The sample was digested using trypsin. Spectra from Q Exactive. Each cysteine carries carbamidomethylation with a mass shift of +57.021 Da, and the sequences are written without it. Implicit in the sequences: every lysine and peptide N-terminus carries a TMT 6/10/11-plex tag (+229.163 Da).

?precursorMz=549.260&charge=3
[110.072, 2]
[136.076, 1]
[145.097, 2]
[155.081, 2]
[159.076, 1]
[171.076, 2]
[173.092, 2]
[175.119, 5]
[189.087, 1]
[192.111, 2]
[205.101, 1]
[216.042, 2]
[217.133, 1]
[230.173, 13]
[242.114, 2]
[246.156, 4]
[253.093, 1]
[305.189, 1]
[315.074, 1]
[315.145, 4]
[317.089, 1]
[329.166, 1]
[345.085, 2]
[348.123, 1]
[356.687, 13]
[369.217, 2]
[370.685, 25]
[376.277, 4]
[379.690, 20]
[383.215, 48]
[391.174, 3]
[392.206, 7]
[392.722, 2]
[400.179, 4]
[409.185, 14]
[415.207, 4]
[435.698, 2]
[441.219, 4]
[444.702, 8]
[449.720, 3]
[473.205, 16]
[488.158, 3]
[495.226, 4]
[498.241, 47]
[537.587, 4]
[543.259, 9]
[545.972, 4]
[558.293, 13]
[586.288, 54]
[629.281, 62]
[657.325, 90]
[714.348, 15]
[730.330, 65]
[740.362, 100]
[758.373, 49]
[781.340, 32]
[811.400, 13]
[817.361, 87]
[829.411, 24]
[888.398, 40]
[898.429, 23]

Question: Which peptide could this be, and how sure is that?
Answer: Y(ph)LATASTMDHAR (0.99)

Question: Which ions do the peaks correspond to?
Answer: 110.072 (imm H); 136.076 (imm Y); 145.097 (internal AT-CO); 155.081 (internal AT-H2O); 159.076 (internal AS); 171.076 (internal ST-H2O); 173.092 (internal AT); 175.119 (y(1)); 189.087 (internal ST); 192.111 (y(3)²⁺); 216.042 (imm Y(ph)); 246.156 (y(2)); 253.093 (internal DH); 315.145 (y(5)²⁺); 348.123 (internal TMD); 383.215 (y(3)); 400.179 (y(7)-H2O²⁺); 409.185 (y(7)²⁺); 435.698 (y(8)-H2O²⁺); 444.702 (y(8)²⁺); 495.226 (y(9)²⁺); 498.241 (y(4)); 543.259 (p-H2O³⁺); 558.293 (a(2)); 586.288 (b(2)); 629.281 (y(5)); 657.325 (b(3)); 730.330 (y(6)); 740.362 (b(4)-H2O); 758.373 (b(4)); 811.400 (b(5)-H2O); 817.361 (y(7)); 829.411 (b(5)); 888.398 (y(8)); 898.429 (b(6)-H2O)

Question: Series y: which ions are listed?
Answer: y1, y2, y3, y4, y5, y6, y7, y8 and y9.

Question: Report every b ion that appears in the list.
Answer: b2, b3, b4 and b5.